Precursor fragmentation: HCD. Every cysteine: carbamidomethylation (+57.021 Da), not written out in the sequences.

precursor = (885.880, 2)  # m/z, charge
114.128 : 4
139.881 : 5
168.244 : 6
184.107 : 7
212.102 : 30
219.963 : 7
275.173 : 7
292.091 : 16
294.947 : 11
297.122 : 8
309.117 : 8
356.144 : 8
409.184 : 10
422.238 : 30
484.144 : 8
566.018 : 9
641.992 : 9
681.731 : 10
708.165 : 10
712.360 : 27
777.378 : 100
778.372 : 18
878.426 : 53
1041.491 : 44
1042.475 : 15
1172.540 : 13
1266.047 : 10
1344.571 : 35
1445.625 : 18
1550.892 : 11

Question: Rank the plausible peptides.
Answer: NPNTGDMYTPEEFQK
Probability: 0.99

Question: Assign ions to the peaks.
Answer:
y6 777.378
y7 878.426
y8 1041.491
y11 1344.571
b2 212.102
y3 422.238
y12 1445.625
y9 1172.540
b4-H2O 409.184
b3-NH3 309.117
PEE internal 356.144
y2 275.173
a2 184.107

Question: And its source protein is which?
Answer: Deubiquitinase OTUD6B (OTUD6B, Q8N6M0), residues 200 to 214.

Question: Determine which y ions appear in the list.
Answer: y2, y3, y6, y7, y8, y9, y11 and y12.

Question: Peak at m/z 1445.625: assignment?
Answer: m/z: 1445.625 | Ion: y12 | Description: the last 12 residues (TGDMYTPEEFQK), charge 1+